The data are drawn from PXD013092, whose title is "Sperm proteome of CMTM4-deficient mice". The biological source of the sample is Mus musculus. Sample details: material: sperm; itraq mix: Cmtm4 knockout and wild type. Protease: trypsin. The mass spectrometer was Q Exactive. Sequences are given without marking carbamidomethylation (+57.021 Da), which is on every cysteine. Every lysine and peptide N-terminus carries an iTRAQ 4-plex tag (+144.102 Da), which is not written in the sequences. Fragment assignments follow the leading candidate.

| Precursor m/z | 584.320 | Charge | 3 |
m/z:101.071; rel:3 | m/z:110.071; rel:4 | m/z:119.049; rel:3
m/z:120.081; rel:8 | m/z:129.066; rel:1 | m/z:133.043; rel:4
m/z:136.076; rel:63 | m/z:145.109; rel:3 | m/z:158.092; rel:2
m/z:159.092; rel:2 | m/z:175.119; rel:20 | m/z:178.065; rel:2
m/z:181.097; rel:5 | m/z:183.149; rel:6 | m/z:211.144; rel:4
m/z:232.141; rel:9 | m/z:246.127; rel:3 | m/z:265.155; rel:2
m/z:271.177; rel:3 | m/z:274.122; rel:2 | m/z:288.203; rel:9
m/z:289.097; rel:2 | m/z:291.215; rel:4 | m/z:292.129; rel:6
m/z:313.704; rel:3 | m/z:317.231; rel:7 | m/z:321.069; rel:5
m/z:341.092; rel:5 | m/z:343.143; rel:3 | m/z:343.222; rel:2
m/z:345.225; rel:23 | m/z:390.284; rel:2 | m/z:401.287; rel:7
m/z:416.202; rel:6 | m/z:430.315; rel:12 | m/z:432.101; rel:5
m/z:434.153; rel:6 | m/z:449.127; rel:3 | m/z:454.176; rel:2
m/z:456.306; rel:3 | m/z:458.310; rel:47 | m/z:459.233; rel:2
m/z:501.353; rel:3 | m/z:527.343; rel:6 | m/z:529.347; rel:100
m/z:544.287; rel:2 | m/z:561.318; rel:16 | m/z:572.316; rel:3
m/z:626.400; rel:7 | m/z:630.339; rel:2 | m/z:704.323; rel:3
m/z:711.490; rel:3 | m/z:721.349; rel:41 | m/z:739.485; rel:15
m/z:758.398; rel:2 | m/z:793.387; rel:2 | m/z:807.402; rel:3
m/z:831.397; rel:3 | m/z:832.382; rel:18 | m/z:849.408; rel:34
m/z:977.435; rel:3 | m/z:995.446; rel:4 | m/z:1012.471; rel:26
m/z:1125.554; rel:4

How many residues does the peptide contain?
13 residues long.

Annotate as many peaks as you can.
{"y1": 175.12, "y2": 288.20, "y3": 401.29, "y4": 561.32, "y5": 721.35, "y6": 849.41, "y7": 1012.47, "y8": 1125.55, "b1": 232.14, "b2": 345.23, "b3": 458.31, "b4": 529.35, "b5": 626.40, "b6": 739.49, "y1-NH3": 158.09, "y2-NH3": 271.18, "y4-NH3": 544.29, "y5-NH3": 704.32, "y6-NH3": 832.38, "y7-NH3": 995.45, "a2": 317.23, "a3": 430.32, "a4": 501.35, "a6": 711.49, "internal PL-CO": 183.15, "internal PL": 211.14, "internal CI-CO": 246.13, "internal CI": 274.12, "internal QC": 289.10, "internal YQ": 292.13, "internal CC": 321.07, "internal CCI": 434.15, "internal QCC": 449.13, "immonium Q": 101.07, "immonium C(cam)": 133.04, "immonium Y": 136.08, "cleaved tag": 145.11}

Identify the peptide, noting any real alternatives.
SILAPLYQCCIIR (99%)

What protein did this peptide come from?
Glycosaminoglycan xylosylkinase (Fam20b, Q8VCS3), residues 323 to 335.

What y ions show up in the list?
y1, y2, y3, y4, y5, y6, y7 and y8.